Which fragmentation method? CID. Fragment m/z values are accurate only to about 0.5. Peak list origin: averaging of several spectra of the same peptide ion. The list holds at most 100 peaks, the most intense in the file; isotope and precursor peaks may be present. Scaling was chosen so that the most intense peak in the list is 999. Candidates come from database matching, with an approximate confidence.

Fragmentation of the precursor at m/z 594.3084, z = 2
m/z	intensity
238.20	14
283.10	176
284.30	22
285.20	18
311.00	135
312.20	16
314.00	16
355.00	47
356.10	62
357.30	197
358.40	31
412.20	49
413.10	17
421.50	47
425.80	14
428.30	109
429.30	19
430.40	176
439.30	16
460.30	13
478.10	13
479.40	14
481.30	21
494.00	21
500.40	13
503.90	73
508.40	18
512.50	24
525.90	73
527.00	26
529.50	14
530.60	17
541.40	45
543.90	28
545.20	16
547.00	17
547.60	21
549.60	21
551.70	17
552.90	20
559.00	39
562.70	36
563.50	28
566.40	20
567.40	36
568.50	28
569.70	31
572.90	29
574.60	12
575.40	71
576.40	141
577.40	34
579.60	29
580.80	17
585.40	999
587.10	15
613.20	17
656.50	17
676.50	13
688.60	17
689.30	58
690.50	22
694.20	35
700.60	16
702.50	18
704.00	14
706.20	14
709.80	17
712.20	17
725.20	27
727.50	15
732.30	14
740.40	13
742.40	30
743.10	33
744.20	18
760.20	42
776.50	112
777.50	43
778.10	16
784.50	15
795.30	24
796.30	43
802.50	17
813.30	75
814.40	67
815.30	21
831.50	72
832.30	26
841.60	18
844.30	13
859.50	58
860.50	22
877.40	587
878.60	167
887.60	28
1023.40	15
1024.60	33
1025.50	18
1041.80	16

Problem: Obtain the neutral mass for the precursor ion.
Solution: Mass (neutral) 1186.602 Da, computed as (m/z − 1.00728) × 2.

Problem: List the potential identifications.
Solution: YFTSNFAPLK (prob. 99%)

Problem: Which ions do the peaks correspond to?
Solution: 283.10 is a2, 311.00 is b2, 357.30 is y3, 358.40 is y3 isotope, 412.20 is b3, 413.10 is b3 isotope, 428.30 is y4, 429.30 is y4 isotope, 430.40 is y8-H2O++, 481.30 is b4-H2O, 575.40 is y5, 585.40 is p-H2O++, 689.30 is y6, 742.40 is b6-H2O, 760.20 is b6, 776.50 is y7, 777.50 is y7 isotope, 813.30 is b7-H2O, 831.50 is b7, 859.50 is y8-H2O, 877.40 is y8, 878.60 is y8 isotope

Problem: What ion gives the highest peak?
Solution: The annotation at m/z 585.40 is p-H2O++, which stands for the whole peptide after loss of water.

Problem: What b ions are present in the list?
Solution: b2, b3, b6 and b7.

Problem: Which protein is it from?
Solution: 1,3-beta-glucan synthase component bgs4 (bgs4, O74475), residues 670 to 679.